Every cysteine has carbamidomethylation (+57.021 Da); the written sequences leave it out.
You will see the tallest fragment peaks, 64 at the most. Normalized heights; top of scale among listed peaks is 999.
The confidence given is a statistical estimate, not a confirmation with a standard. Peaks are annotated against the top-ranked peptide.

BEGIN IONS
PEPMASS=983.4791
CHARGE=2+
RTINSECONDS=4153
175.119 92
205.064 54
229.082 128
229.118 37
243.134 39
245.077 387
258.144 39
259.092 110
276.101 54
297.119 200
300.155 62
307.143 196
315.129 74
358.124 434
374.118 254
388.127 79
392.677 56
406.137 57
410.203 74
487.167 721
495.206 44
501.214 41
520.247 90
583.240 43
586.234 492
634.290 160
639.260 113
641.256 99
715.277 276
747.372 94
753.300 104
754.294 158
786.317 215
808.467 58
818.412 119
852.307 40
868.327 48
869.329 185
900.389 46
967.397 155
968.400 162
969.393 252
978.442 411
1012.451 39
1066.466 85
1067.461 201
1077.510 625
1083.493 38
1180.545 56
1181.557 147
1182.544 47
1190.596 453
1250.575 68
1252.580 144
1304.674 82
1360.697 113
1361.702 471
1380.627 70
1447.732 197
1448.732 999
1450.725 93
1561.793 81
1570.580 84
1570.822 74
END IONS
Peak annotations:
- y1 +R, 175.119
- y5, 520.247
- y6 +N, 634.290
- y7 +L, 747.372
- y8 +A, 818.412
- y9 +C, 978.442
- y10 +V, 1077.510
- y11 +I, 1190.596
- y13 +GL, 1360.697
- y14 +S, 1447.732
- b4, 406.137
- b4-H2O, 388.127
- b5-H2O, 501.214
- ISG internal, 258.144
Candidate peptides: {"GSCTISGLIVCALNGSSNR": "99%"}
Chemical formula: C78H136N26O29S2 | Calculated monoisotopic mass: 1964.9408 Da | Precursor error: +1.4 ppm | Share of listed intensity explained: 24% | Bonds covered: 11 of 18 | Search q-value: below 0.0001 | Measured neutral mass: 1964.944 Da | Stretches of unproven order: G1-T4, G7-L8, G15-N18

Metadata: The sample was sourced from Schistosoma mansoni. Experimental condition: material: esophageal fragment; time: adult, 45 days after mouse infection. Enzyme: trypsin.